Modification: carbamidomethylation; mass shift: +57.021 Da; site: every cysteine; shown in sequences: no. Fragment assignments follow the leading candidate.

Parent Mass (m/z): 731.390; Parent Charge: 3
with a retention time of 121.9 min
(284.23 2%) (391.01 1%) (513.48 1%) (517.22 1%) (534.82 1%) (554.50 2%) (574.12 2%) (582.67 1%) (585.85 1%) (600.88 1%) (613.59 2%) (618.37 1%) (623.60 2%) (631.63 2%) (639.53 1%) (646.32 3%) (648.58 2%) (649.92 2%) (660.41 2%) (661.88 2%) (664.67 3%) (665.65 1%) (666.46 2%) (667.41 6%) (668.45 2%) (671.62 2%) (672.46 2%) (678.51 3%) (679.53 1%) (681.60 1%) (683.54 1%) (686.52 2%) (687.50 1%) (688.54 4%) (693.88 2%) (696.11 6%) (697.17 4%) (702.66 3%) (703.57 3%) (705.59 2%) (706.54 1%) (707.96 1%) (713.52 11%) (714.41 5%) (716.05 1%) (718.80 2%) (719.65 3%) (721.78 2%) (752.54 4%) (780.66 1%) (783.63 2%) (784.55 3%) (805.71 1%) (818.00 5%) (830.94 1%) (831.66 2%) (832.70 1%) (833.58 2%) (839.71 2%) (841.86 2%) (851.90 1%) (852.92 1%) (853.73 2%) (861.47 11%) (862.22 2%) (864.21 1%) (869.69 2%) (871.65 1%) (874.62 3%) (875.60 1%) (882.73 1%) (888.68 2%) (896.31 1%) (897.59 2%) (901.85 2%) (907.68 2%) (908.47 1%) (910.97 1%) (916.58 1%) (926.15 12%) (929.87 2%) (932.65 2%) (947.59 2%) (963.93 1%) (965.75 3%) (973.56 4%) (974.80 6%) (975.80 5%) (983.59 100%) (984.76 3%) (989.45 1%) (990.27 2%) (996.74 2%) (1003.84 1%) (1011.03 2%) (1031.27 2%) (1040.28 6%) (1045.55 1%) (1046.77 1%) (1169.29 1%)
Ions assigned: {"y_12^2+": 752.54, "y_13^2+ +M": 818.00, "y_14^2+ +S": 861.47, "y_15^2+ +E": 926.15, "y_16^2+ +D": 983.59, "y_17^2+ +I": 1040.28}
Candidate sequences:
1. LIDESMLEDLK[Label:13C(6)15N(2)]LTEQQIR[Label:13C(6)15N(4)] (99%)
Modified residues: a heavy SILAC label on K11 and a heavy SILAC label on R18; Formula: C81[13C]12H160N18[15N]6O33S; Share of listed intensity explained: 41%; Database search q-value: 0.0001; Taxon: Staphylococcus aureus; Neutral mass: 2191.148 Da

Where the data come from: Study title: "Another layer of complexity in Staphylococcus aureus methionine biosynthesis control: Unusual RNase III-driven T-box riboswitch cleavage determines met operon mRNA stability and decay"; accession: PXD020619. The biological material was derived from Staphylococcus aureus subsp. aureus str. Newman. Enzyme used for proteolysis: trypsin. Fragmentation method: CID. Fragment masses are of low resolution, good to about 0.5 m/z.